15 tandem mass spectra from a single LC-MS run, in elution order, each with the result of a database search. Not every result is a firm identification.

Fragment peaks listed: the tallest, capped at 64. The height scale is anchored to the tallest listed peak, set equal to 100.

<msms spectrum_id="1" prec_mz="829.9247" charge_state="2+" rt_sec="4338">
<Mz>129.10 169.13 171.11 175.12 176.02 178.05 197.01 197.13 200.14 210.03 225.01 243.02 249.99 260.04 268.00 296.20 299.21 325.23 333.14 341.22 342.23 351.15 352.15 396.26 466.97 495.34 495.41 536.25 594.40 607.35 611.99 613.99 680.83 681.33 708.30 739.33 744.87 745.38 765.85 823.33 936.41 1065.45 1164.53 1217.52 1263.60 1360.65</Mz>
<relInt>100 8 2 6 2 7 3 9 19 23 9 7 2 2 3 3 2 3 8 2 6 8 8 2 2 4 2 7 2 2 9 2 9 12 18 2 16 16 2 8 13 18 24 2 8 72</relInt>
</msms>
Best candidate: VAKPVVELDGDEMTR (confident, 99%)
Labelled peaks: 169.13 [int(PV-CO)]; 171.11 [b(2)+]; 175.12 [y(1)+]; 197.13 [int(PV)]; 200.14 [int(AK)]; 296.20 [int(PVV)]; 299.21 [b(3)+]; 325.23 [int(KPV)]; 396.26 [b(4)+]; 495.34 [b(5)+]; 536.25 [y(4)+]; 594.40 [b(6)+]; 680.83 [y(12)++]; 681.33 [y(12)++ iso1]; 708.30 [y(6)+]; 744.87 [y(13)++]; 745.38 [y(13)++ iso1]; 823.33 [y(7)+]; 936.41 [y(8)+]; 1065.45 [y(9)+]; 1164.53 [y(10)+]; 1263.60 [y(11)+]; 1360.65 [y(12)+]

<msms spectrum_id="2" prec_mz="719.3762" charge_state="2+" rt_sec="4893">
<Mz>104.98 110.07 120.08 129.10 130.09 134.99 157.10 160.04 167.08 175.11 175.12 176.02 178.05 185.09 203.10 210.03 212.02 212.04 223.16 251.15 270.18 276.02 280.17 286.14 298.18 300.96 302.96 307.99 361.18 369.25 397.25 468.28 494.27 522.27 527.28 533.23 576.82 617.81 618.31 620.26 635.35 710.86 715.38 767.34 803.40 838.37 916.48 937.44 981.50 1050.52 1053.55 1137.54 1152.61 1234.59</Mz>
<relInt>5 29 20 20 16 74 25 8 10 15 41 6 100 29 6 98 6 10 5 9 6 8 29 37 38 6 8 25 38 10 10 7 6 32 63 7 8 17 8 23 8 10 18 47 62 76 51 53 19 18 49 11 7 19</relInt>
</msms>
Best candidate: DGLVHISQLANDR (probable, 90%)
Labelled peaks: 110.07 [Imm-H]; 175.12 [y(1)+]; 270.18 [int(GLV)]; 286.14 [b(3)+]; 522.27 [b(5)+]; 527.28 [y(9)++]; 576.82 [y(10)++]; 635.35 [b(6)+]; 710.86 [precursor-NH3++]; 803.40 [y(7)+]; 916.48 [y(8)+]; 1053.55 [y(9)+]; 1152.61 [y(10)+]
Another precursor seems to contribute: TTPSIVAFSGDGER/2 at m/z 718.86, with 203.10 [b(2)+]; 361.18 [y(3)+]; 533.23 [y(5)+]; 620.26 [y(6)+]; 767.34 [y(7)+]; 838.37 [y(8)+]; 937.44 [y(9)+]; 1050.52 [y(10)+]

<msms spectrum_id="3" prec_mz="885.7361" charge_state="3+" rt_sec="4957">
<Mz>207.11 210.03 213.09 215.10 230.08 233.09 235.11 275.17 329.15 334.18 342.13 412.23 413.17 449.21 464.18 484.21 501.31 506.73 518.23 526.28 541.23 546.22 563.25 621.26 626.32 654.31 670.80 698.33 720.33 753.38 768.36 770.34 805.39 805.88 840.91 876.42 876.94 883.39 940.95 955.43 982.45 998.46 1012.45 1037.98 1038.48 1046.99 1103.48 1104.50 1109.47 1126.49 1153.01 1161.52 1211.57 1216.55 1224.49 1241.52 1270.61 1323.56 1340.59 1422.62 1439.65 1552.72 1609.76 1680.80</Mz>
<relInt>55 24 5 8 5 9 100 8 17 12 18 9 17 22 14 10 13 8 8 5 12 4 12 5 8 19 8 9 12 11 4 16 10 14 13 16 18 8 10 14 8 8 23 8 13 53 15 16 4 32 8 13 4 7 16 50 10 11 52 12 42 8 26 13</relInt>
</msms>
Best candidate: YAVDNPDEAAGIVVDNGGQDENHQK (confident, 99%)
Labelled peaks: 207.11 [a(2)+]; 213.09 [int(PD)]; 215.10 [int(VD)]; 230.08 [int(DN)]; 235.11 [b(2)+]; 275.17 [y(2)+]; 329.15 [int(VDN)]; 334.18 [b(3)+]; 342.13 [int(PDE)]; 412.23 [y(3)+]; 413.17 [int(PDEA)]; 449.21 [b(4)+]; 484.21 [int(PDEAA)]; 506.73 [y(9)++]; 526.28 [y(4)+]; 541.23 [int(PDEAAG)]; 546.22 [b(5)-NH3+]; 563.25 [b(5)+]; 621.26 [y(11)++]; 670.80 [y(12)++]; 720.33 [y(13)++]; 768.36 [y(14)-NH3++]; 770.34 [y(6)+]; 805.39 [y(15)++]; 840.91 [y(16)++]; 876.42 [y(17)++]; 940.95 [y(18)++]; 955.43 [y(8)+]; 998.46 [y(19)++]; 1012.45 [y(9)+]; 1037.98 [y(20)-H2O++]; 1038.48 [y(20)-NH3++]; 1046.99 [y(20)++]; 1103.48 [b(11)+]; 1109.47 [y(10)-NH3+]; 1126.49 [y(10)+]; 1153.01 [y(22)-NH3++]; 1161.52 [y(22)++]; 1216.55 [b(12)+]; 1224.49 [y(11)-NH3+]; 1241.52 [y(11)+]; 1323.56 [y(12)-NH3+]; 1340.59 [y(12)+]; 1422.62 [y(13)-NH3+]; 1439.65 [y(13)+]; 1552.72 [y(14)+]; 1609.76 [y(15)+]; 1680.80 [y(16)+]

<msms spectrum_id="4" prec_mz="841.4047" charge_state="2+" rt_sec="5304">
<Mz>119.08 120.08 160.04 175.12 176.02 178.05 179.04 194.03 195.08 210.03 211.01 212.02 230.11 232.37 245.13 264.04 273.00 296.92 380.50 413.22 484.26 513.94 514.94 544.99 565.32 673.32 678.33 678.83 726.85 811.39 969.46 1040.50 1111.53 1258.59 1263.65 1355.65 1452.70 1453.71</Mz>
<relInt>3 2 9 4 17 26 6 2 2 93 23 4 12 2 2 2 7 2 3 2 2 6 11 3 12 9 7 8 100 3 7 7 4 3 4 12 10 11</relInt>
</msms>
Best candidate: TQPPFAASAMDGYAVR (confident, 99%)
Labelled peaks: 120.08 [Imm-F]; 175.12 [y(1)+]; 230.11 [b(2)+]; 245.13 [int(PF)]; 413.22 [int(PPFA)]; 484.26 [int(PPFAA)]; 565.32 [y(5)+]; 678.33 [y(13)++]; 678.83 [y(13)++ iso1]; 726.85 [y(14)++]; 811.39 [y(7)+]; 969.46 [y(9)+]; 1040.50 [y(10)+]; 1111.53 [y(11)+]; 1258.59 [y(12)+]; 1355.65 [y(13)+]; 1452.70 [y(14)+]; 1453.71 [y(14)+ iso1]

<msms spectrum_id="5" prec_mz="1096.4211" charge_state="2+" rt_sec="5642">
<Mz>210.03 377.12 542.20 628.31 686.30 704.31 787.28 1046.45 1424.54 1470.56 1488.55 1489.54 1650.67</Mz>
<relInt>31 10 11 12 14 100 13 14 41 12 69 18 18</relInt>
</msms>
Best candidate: KDSAGGGMPGGMGGGGMGGMGGM[+15.9949]DF (possible, 55%)
Labelled peaks: 377.12 [int(GGM[+15.9949]D)]; 542.20 [y(5)+]; 686.30 [b(8)-H2O+]; 704.31 [b(8)+]; 787.28 [y(8)+]; 1046.45 [b(12)+]; 1488.55 [y(17)+]; 1650.67 [b(20)+]

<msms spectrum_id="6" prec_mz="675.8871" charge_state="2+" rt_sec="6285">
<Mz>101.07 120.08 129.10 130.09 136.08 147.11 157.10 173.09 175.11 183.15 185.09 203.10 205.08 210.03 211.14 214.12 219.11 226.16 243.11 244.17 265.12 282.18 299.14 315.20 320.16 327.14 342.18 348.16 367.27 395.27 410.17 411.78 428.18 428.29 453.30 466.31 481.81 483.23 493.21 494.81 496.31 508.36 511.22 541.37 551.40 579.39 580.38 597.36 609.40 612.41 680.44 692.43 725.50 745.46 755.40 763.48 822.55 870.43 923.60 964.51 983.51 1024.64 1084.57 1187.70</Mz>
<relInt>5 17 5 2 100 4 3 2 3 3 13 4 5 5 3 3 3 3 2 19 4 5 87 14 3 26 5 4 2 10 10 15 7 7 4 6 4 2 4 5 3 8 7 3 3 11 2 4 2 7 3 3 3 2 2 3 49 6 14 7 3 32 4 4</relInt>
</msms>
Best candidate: YYTTPLALIAPK (confident, 99%)
Labelled peaks: 129.10 [y(1)-H2O+]; 130.09 [y(1)-NH3+]; 136.08 [Imm-Y]; 147.11 [y(1)+]; 175.11 [int(TT-CO)]; 183.15 [int(PL-CO)]; 185.09 [int(TT-H2O)]; 203.10 [int(TT)]; 211.14 [int(PL)]; 226.16 [y(2)-H2O+]; 244.17 [y(2)+]; 265.12 [int(YT)]; 282.18 [int(PLA)]; 299.14 [a(2)+]; 315.20 [y(3)+]; 327.14 [b(2)+]; 395.27 [int(PLAL)]; 410.17 [b(3)-H2O+]; 411.78 [y(8)++]; 428.18 [b(3)+]; 428.29 [y(4)+]; 453.30 [y(9)-H2O++]; 511.22 [b(4)-H2O+]; 541.37 [y(5)+]; 612.41 [y(6)+]; 725.50 [y(7)+]; 822.55 [y(8)+]; 923.60 [y(9)+]; 1024.64 [y(10)+]; 1187.70 [y(11)+]

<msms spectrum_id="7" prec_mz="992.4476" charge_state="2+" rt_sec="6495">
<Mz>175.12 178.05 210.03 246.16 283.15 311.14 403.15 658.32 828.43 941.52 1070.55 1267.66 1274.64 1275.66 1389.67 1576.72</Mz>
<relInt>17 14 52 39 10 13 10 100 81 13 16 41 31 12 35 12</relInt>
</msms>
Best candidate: SGYTGEDGFEIGLPEADAR (probable, 90%)
Labelled peaks: 175.12 [y(1)+]; 246.16 [y(2)+]; 403.15 [int(TGED)]; 658.32 [y(6)+]; 828.43 [y(8)+]; 941.52 [y(9)+]; 1070.55 [y(10)+]; 1274.64 [y(12)+]; 1389.67 [y(13)+]

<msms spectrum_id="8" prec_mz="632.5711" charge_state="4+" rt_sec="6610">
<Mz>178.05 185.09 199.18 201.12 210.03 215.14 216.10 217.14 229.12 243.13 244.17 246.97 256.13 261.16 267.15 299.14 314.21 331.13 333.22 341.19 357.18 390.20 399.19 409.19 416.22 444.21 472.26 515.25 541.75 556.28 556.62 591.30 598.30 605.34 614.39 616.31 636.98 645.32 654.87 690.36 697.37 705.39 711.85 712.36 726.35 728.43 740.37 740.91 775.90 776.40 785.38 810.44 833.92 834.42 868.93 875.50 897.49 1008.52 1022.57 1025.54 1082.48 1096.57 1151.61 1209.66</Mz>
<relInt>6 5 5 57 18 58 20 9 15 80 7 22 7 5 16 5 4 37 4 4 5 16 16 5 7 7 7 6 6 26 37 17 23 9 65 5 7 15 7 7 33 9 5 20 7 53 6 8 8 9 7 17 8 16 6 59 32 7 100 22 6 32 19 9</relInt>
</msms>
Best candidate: TNDIAGDGTTTATVLAQSIVQEGHK (confident, 99%)
Labelled peaks: 216.10 [b(2)+]; 267.15 [y(2)-NH3+]; 314.21 [int(TVL)]; 331.13 [b(3)+]; 341.19 [y(3)+]; 416.22 [a(4)+]; 444.21 [b(4)+]; 515.25 [b(5)+]; 598.30 [y(5)+]; 605.34 [y(11)++]; 654.87 [y(12)++]; 697.37 [y(6)+]; 705.39 [y(13)++]; 740.91 [y(14)++]; 810.44 [y(7)+]; 897.49 [y(8)+]; 1008.52 [y(9)-NH3+]; 1025.54 [y(9)+]; 1096.57 [y(10)+]; 1209.66 [y(11)+]
Another precursor seems to contribute: LEFFNPIASVK/2 at m/z 632.85, with 243.13 [b(2)+]; 333.22 [y(3)+]; 390.20 [b(3)+]; 614.39 [y(6)+]; 728.43 [y(7)+]; 875.50 [y(8)+]; 1022.57 [y(9)+]; 1151.61 [y(10)+]

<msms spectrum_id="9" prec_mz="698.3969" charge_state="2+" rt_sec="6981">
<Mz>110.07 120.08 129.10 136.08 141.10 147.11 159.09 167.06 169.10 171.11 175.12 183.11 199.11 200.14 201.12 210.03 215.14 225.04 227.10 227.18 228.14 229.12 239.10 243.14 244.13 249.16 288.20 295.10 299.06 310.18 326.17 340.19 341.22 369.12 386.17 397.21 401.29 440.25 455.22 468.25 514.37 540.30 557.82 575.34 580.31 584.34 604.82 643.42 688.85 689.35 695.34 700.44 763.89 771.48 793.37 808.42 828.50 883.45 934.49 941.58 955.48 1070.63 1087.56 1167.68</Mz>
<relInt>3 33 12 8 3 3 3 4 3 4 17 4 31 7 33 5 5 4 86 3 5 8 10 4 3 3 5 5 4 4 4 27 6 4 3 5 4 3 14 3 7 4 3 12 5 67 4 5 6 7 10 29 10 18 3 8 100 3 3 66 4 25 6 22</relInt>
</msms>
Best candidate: DLPELGAGEILIR (confident, 99%)
Labelled peaks: 171.11 [int(LG)]; 175.12 [y(1)+]; 199.11 [int(PE-CO)]; 201.12 [a(2)+]; 215.14 [int(EL-CO)]; 227.10 [int(PE)]; 227.18 [int(IL)]; 229.12 [b(2)+]; 243.14 [int(EL)]; 288.20 [y(2)+]; 326.17 [b(3)+]; 340.19 [int(LPE)]; 397.21 [int(PELG)]; 401.29 [y(3)+]; 455.22 [b(4)+]; 468.25 [int(PELGA)]; 514.37 [y(4)+]; 575.34 [y(11)-H2O++]; 584.34 [y(11)++]; 643.42 [y(5)+]; 700.44 [y(6)+]; 771.48 [y(7)+]; 828.50 [y(8)+]; 941.58 [y(9)+]; 1070.63 [y(10)+]; 1167.68 [y(11)+]

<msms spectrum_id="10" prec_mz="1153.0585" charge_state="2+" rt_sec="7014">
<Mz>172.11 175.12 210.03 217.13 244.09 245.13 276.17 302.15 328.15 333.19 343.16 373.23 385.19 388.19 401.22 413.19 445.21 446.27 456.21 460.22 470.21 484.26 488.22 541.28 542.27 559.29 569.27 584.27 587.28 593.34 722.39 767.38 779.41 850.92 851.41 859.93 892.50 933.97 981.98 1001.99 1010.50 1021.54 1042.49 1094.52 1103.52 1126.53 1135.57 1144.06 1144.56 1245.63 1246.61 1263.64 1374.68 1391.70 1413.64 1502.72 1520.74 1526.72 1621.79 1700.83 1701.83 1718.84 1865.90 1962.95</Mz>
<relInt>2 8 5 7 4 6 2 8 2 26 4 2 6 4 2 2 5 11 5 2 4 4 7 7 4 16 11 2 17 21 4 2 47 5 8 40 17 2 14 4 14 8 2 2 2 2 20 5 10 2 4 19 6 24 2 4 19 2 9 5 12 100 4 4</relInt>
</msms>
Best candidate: VGEGPFPTEQQNEIGEFLGTR (confident, 99%)
Labelled peaks: 175.12 [y(1)+]; 217.13 [int(PF-CO)]; 244.09 [int(NE)]; 245.13 [int(PF)]; 276.17 [y(2)+]; 302.15 [int(GPF)]; 328.15 [int(PTE)]; 333.19 [y(3)+]; 343.16 [b(4)+]; 446.27 [y(4)+]; 456.21 [int(PTEQ)]; 559.29 [y(10)-H2O++]; 569.27 [b(6)-H2O+]; 584.27 [int(PTEQQ)]; 587.28 [b(6)+]; 593.34 [y(5)+]; 722.39 [y(6)+]; 767.38 [b(8)-H2O+]; 779.41 [y(7)+]; 850.92 [y(15)-H2O++]; 851.41 [y(15)-NH3++]; 859.93 [y(15)++]; 892.50 [y(8)+]; 981.98 [y(17)++]; 1001.99 [y(18)-NH3++]; 1010.50 [y(18)++]; 1021.54 [y(9)+]; 1042.49 [b(10)+]; 1094.52 [y(20)-H2O++]; 1103.52 [y(20)++]; 1135.57 [y(10)+]; 1144.06 [precursor-H2O++]; 1144.56 [precursor-NH3++]; 1245.63 [y(11)-H2O+]; 1246.61 [y(11)-NH3+]; 1263.64 [y(11)+]; 1374.68 [y(12)-NH3+]; 1391.70 [y(12)+]; 1413.64 [b(13)+]; 1502.72 [y(13)-H2O+]; 1520.74 [y(13)+]; 1526.72 [b(14)+]; 1621.79 [y(14)+]; 1700.83 [y(15)-H2O+]; 1701.83 [y(15)-NH3+]; 1718.84 [y(15)+]; 1865.90 [y(16)+]; 1962.95 [y(17)+]

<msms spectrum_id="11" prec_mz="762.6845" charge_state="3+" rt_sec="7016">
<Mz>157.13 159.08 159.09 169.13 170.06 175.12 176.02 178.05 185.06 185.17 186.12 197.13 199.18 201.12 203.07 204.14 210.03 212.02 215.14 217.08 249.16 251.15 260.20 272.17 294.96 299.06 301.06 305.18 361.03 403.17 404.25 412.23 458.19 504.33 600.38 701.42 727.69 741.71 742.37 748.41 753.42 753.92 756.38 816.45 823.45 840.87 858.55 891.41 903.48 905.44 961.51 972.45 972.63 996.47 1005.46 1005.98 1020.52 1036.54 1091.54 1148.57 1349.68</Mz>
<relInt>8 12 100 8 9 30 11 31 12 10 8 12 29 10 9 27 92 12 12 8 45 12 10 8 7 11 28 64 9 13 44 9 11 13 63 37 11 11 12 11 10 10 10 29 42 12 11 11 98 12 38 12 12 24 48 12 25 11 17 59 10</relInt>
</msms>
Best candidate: LYDGSWTEWGGMSDTPVVTGK (confident, 99%)
Labelled peaks: 159.09 [Imm-W]; 169.13 [int(PV-CO)]; 185.06 [int(SD-H2O)]; 186.12 [y(2)-H2O+]; 197.13 [int(PV)]; 201.12 [int(VT)]; 203.07 [int(SD)]; 204.14 [y(2)+]; 217.08 [int(DT)]; 249.16 [a(2)+]; 305.18 [y(3)+]; 404.25 [y(4)+]; 600.38 [y(6)+]; 701.42 [y(7)+]; 816.45 [y(8)+]; 903.48 [y(9)+]; 1005.46 [y(19)++]; 1091.54 [y(11)+]; 1148.57 [y(12)+]

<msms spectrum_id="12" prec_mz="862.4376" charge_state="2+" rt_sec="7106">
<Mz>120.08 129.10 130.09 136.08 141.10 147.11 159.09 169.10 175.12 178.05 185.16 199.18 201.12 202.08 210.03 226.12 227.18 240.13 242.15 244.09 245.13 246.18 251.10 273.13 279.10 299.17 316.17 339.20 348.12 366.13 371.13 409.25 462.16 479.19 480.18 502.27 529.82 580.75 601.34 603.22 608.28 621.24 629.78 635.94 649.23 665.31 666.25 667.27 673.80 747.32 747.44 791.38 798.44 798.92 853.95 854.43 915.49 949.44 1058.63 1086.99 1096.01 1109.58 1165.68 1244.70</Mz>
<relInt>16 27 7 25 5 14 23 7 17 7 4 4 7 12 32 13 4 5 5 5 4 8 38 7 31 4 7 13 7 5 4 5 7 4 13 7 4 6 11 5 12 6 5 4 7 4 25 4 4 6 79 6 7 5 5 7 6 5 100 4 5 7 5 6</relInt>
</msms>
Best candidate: DYSNWPTIPQLYVK (confident, 99%)
Labelled peaks: 129.10 [y(1)-H2O+]; 130.09 [y(1)-NH3+]; 136.08 [Imm-Y]; 147.11 [y(1)+]; 159.09 [Imm-W]; 202.08 [int(SN)]; 226.12 [int(PQ)]; 242.15 [int(QL)]; 246.18 [y(2)+]; 251.10 [a(2)+]; 279.10 [b(2)+]; 339.20 [int(IPQ)]; 348.12 [b(3)-H2O+]; 366.13 [b(3)+]; 409.25 [y(3)+]; 462.16 [b(4)-H2O+]; 480.18 [b(4)+]; 502.27 [int(PQLY)]; 529.82 [y(9)++]; 601.34 [int(PQLYV)]; 649.23 [b(5)-NH3+]; 666.25 [b(5)+]; 747.44 [y(6)+]; 1058.63 [y(9)+]; 1244.70 [y(10)+]

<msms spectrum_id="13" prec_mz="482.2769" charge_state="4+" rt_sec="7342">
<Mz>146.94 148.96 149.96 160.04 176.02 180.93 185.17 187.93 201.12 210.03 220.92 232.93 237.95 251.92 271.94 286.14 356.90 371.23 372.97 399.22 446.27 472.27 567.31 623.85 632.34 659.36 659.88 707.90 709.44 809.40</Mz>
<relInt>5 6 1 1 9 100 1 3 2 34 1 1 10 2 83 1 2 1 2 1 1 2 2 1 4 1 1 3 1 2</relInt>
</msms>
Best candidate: VEGIIPALESAHAIAHAVK (probable, 90%)
Labelled peaks: 201.12 [a(2)+]; 286.14 [b(3)+]; 371.23 [a(4)+]; 399.22 [b(4)+]; 472.27 [y(14)+++]; 567.31 [y(11)++]; 623.85 [y(12)++]; 659.36 [y(13)++]; 707.90 [y(14)++]; 709.44 [y(7)+]

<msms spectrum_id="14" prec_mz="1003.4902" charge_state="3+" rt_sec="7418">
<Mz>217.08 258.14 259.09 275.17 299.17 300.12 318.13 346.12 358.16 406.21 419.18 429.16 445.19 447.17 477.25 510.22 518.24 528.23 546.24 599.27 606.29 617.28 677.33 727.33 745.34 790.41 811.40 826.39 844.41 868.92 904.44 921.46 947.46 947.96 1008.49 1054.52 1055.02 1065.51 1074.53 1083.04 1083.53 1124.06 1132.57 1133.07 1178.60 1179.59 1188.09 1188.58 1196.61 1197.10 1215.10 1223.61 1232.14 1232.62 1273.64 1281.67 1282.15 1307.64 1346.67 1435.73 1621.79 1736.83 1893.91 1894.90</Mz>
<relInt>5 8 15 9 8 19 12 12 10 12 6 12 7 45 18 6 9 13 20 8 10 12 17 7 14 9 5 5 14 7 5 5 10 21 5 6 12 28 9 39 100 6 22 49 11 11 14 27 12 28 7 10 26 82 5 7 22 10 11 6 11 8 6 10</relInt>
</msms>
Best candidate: TSEEVAQVGTISANGEKEIGSMIAEAMQK (confident, 99%)
Labelled peaks: 217.08 [int(SE)]; 258.14 [y(2)-NH3+]; 259.09 [int(EE)]; 275.17 [y(2)+]; 299.17 [int(VAQ)]; 300.12 [b(3)-H2O+]; 318.13 [b(3)+]; 346.12 [int(SEE)]; 358.16 [int(EEV)]; 406.21 [y(3)+]; 419.18 [a(4)+]; 429.16 [b(4)-H2O+]; 445.19 [int(SEEV)]; 447.17 [b(4)+]; 477.25 [y(4)+]; 528.23 [b(5)-H2O+]; 546.24 [b(5)+]; 599.27 [b(6)-H2O+]; 606.29 [y(5)+]; 617.28 [b(6)+]; 677.33 [y(6)+]; 727.33 [b(7)-H2O+]; 745.34 [b(7)+]; 790.41 [y(7)+]; 811.40 [y(15)++]; 826.39 [b(8)-H2O+]; 844.41 [b(8)+]; 921.46 [y(8)+]; 947.46 [y(18)++]; 947.96 [y(18)++ iso1]; 1008.49 [y(9)+]; 1054.52 [y(20)++]; 1055.02 [y(20)++ iso1]; 1065.51 [y(10)+]; 1074.53 [y(21)-NH3++]; 1083.04 [y(21)++]; 1083.53 [y(21)++ iso1]; 1124.06 [y(22)-NH3++]; 1132.57 [y(22)++]; 1133.07 [y(22)++ iso1]; 1178.60 [y(11)+]; 1179.59 [y(11)+ iso1]; 1188.09 [y(23)-NH3++]; 1188.58 [y(23)-NH3++ iso1]; 1196.61 [y(23)++]; 1197.10 [y(23)++ iso1]; 1273.64 [b(13)+]; 1307.64 [y(12)+]; 1435.73 [y(13)+]; 1621.79 [y(15)+]; 1893.91 [y(18)+]; 1894.90 [y(18)+ iso1]

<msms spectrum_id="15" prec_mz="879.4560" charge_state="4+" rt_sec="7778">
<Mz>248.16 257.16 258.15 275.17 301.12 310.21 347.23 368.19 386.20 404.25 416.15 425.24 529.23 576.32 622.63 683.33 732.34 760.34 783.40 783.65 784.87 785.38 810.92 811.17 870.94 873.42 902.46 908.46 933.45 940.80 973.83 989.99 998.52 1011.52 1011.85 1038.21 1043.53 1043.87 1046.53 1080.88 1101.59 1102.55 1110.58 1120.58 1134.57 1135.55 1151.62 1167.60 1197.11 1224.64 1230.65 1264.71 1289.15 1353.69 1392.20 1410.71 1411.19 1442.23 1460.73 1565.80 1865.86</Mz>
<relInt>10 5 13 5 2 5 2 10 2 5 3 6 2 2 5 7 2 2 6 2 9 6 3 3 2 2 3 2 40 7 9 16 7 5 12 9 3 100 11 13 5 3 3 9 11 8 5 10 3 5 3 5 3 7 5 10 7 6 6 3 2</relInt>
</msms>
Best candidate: GVTQPLVDEEINKLLPAEYRDPEGNWFGVTK (confident, 99%)
Labelled peaks: 248.16 [y(2)+]; 258.15 [b(3)+]; 310.21 [int(PLV)]; 347.23 [y(3)+]; 368.19 [b(4)-H2O+]; 386.20 [b(4)+]; 404.25 [y(4)+]; 425.24 [int(PLVD)]; 622.63 [y(16)+++]; 683.33 [int(PLVDEE)]; 732.34 [int(PAEYRD)]; 784.87 [y(13)++]; 902.46 [y(23)+++]; 908.46 [y(8)+]; 933.45 [y(16)++]; 940.80 [y(24)+++]; 973.83 [y(25)+++]; 989.99 [y(17)++]; 1011.52 [y(26)+++]; 1011.85 [y(26)+++ iso1]; 1043.87 [y(27)+++]; 1046.53 [y(18)++]; 1101.59 [y(19)-H2O++]; 1110.58 [y(19)++]; 1134.57 [y(10)+]; 1167.60 [y(20)++]; 1230.65 [b(22)-H2O++]; 1410.71 [y(24)++]; 1865.86 [y(16)+]

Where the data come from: Digestion of the proteins employed trypsin. Run on Q Exactive.